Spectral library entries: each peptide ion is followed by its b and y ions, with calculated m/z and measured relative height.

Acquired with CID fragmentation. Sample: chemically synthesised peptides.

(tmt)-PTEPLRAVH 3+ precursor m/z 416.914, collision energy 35
128.076 2 y2^2
156.077 30 y1
255.145 1 y2
298.187 1 y5^2
326.182 5 y3
327.223 2 b1
346.714 100 y6^2
428.271 9 b2
461.759 2 y8^2
462.279 12 b6^2
482.283 8 y4
497.798 32 b7^2
547.332 100 b8^2
557.313 56 b3
595.367 4 y5
692.420 10 y6

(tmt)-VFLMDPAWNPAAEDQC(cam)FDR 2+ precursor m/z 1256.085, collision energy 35
476.307 10 b2
589.391 10 b3
720.432 9 b4
725.304 15 y5
835.459 100 b5
840.331 5 y6
932.511 2 b6
961.893 2 y16^2
969.373 3 y7
1003.548 5 b7
1040.410 4 y8
1111.447 2 y9
1189.628 7 b8
1208.500 26 y10
1303.671 12 b9
1322.543 9 y11
1471.760 2 b11
1508.622 3 y12
1542.798 2 b12
1579.659 1 y13
1676.712 82 y14
1786.867 6 b14
1791.739 6 y15
1922.780 3 y16

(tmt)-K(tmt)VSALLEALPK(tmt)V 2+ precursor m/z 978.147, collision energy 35
475.344 4 y2
535.871 4 b6^2
572.397 100 y3
587.428 20 b1
600.392 13 b7^2
635.910 24 b8^2
684.937 1 y11^2
685.481 18 y4
686.497 17 b2
692.452 7 b9^2
740.979 1 b10^2
756.518 23 y5
773.529 9 b3
844.566 15 b4
885.561 12 y6
919.608 51 b11^2
957.650 17 b5
998.645 7 y7
1070.734 19 b6
1111.729 6 y8
1182.766 4 y9
1199.776 36 b7
1269.798 17 y10
1270.813 55 b8
1368.866 11 y11
1383.898 77 b9

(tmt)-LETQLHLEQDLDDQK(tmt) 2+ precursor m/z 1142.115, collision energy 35
376.276 16 y1
472.297 15 b2
504.334 100 y2
532.819 1 b7^2
545.783 5 y7^2
573.345 11 b3
610.304 3 y8^2
619.361 48 y3
661.369 4 b9^2
701.403 56 b4
718.883 4 b10^2
734.388 19 y4
735.375 11 y10^2
814.487 77 b5
832.938 7 b12^2
847.472 64 y5
855.947 4 y12^2
890.452 4 b13^2
906.470 12 y13^2
951.546 55 b6
954.481 10 b14^2
962.499 38 y6
970.992 14 y14^2
1064.630 78 b7
1090.558 27 y7
1193.673 36 b8
1219.600 52 y8
1321.731 23 b9
1332.684 44 y9
1436.758 75 b10
1469.743 100 y10
1549.842 14 b11
1582.827 26 y11
1664.869 59 b12
1710.886 3 y12
1779.896 84 b13
1811.934 11 y13
1907.955 14 b14
1940.976 3 y14

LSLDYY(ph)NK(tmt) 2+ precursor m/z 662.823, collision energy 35
201.123 3 b2
314.207 2 b3
376.276 33 y1
429.234 26 b4
448.709 30 y4^2
490.319 52 y2
506.223 28 y5^2
562.765 100 y6^2
592.298 31 b5
606.281 26 y7^2
733.348 90 y3
835.327 38 b6
896.412 71 y4
949.370 14 b7
1011.439 52 y5
1124.523 3 y6

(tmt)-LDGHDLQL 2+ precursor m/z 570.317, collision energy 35
260.160 3 y2
326.684 1 b4^2
373.245 1 y3
384.198 23 b5^2
440.740 23 b6^2
458.281 4 b2
504.769 100 b7^2
652.362 5 b4
682.352 2 y6
767.389 8 b5
880.473 18 b6

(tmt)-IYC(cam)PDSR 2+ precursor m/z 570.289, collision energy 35
175.119 1 y1
262.151 63 y2
343.254 5 b1
377.178 1 y3
474.231 2 y4
506.318 5 b2
634.261 1 y5
666.348 9 b3
797.325 7 y6
878.428 100 b5
965.460 2 b6

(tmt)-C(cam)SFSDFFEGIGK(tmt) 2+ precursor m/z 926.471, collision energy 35
376.276 37 y1
390.201 13 b1
433.297 28 y2
440.260 1 y6^2
477.233 9 b2
513.795 1 y7^2
546.381 17 y3
603.403 49 y4
614.824 5 y9^2
624.301 10 b3
688.358 6 y10^2
711.333 8 b4
731.874 7 y11^2
732.445 16 y5
826.360 100 b5
879.514 35 y6
973.429 18 b6
1026.582 82 y7
1120.497 15 b7
1141.609 10 y8
1228.641 13 y9
1249.540 32 b8
1306.561 18 b9
1375.710 8 y10
1419.645 23 b10
1462.742 10 y11
1476.667 11 b11

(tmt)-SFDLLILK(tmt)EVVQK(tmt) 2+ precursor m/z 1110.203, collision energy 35
504.334 72 y2
579.298 76 b3
603.403 24 y3
692.382 16 b4
694.950 16 b8^2
707.974 31 y8^2
759.471 45 b9^2
764.516 60 y9^2
805.466 80 b5
809.005 33 b10^2
821.058 74 y10^2
831.514 95 y5
858.539 48 b11^2
878.571 15 y11^2
918.550 44 b6
952.105 28 y12^2
1031.634 72 b7
1188.772 51 y6
1301.856 100 y7
1388.892 60 b8
1414.940 57 y8
1517.934 33 b9
1617.003 61 b10
1641.108 28 y10
1716.071 43 b11